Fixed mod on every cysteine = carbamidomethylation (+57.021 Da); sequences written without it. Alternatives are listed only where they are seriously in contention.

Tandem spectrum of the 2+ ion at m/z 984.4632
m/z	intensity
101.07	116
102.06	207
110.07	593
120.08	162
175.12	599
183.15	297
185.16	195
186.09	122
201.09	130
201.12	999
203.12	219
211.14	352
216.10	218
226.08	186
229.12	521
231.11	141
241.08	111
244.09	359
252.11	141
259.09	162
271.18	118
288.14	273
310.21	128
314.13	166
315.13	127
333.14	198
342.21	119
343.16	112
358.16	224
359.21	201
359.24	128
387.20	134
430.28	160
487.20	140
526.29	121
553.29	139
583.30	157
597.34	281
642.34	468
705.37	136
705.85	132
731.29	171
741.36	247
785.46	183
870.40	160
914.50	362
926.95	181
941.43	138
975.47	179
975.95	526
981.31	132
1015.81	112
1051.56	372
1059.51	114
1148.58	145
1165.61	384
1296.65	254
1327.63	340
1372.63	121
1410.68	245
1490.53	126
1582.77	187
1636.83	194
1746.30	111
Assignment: DLEEANMNHENQLAAIR
Confidence in the match: 0.99
PTMs: none | Formula: C80H130N26O30S | Mass error: -2.5 ppm | Matched intensity: 63% | Backbone bonds with an ion: 13 of 16 | Observed mass: 1966.912 Da | Stretches of unproven order: N11-L13, A15-I16
Ions assigned: 175.12 = y_1, 359.24 = y_3, 430.28 = y_4, 785.46 = y_7, 914.50 = y_8, 1051.56 = y_9, 526.29 = y_9++, 1165.61 = y_10, 583.30 = y_10++, 1296.65 = y_11, 1410.68 = y_12, 705.85 = y_12++, 741.36 = y_13++, 870.40 = y_15++, 926.95 = y_16++, 229.12 = b_2, 358.16 = b_3, 487.20 = b_4, 271.18 = y_2-NH3, 342.21 = y_3-NH3, 1148.58 = y_10-NH3, 201.12 = a_2, 975.47 = precursor-H2O++, 975.95 = precursor-NH3++, 186.09 = int AN, 201.09 = int EA, 216.10 = int EN-CO, 226.08 = int EN-H2O, 241.08 = int EE-H2O, 244.09 = int EN, 252.11 = int NH, 259.09 = int EE, 315.13 = int EAN, 101.07 = Imm-Q, 102.06 = Imm-E, 110.07 = Imm-H
Probable co-eluting peptide: VMGVPLPSEMTGQPLVNEA, 2+, precursor 984.99. Ions: 231.11 = b_2, 288.14 = b_3, 333.14 = y_3, 387.20 = b_4, 597.34 = b_6, 642.34 = y_6, 1059.51 = y_10, 1327.63 = b_13, 1372.63 = y_13, 1582.77 = y_15, 1636.83 = b_16

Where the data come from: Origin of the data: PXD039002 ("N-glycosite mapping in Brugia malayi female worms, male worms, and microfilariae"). The analysed material came from Brugia malayi. Proteins were subjected to digestion with trypsin. Instrument for these spectra: Q Exactive.